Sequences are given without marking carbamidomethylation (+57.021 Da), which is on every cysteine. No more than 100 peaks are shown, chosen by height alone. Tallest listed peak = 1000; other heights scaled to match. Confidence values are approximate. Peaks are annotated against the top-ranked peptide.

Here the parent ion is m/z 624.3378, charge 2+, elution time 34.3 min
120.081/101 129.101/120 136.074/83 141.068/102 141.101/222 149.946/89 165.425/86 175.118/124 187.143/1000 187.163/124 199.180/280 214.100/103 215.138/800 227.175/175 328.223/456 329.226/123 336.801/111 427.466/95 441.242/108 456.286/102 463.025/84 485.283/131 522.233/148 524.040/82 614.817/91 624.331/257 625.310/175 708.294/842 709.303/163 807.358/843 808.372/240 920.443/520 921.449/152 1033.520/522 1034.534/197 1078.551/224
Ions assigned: 522.233: y5; 708.294: y7 +GE; 807.358: y8 +V; 920.443: y9 +I; 1033.520: y10 +I; 215.138: b2 +TI; 328.223: b3 +I; 129.101: y1-H2O; 187.143: a2; 624.331: precursor^2; 199.180: int II-CO; 227.175: int II; 329.226: b3 13C; 709.303: y7 13C; 921.449: y9 13C
Interpretation: TIIIVGETGCGK
Assignment confidence: good
PTMs: only the fixed ones | Elemental formula: C53H94N14O18S | Monoisotopic mass: 1246.6591 Da | Mass error: +1.5 ppm | Intensity explained: 71% | Source protein: Probable ATP-dependent RNA helicase DHX35 homolog (ddx-35, Q9BKQ8)

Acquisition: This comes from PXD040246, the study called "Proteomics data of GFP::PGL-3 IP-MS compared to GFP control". Sample origin: Caenorhabditis elegans. Recorded for this sample: material: embryos; treatment: heat stress (26 °C); extract: GFP-Trap immunoprecipitation. For digestion, trypsin was used. Spectra were acquired by HCD fragmentation; the instrument was Orbitrap Exploris 480.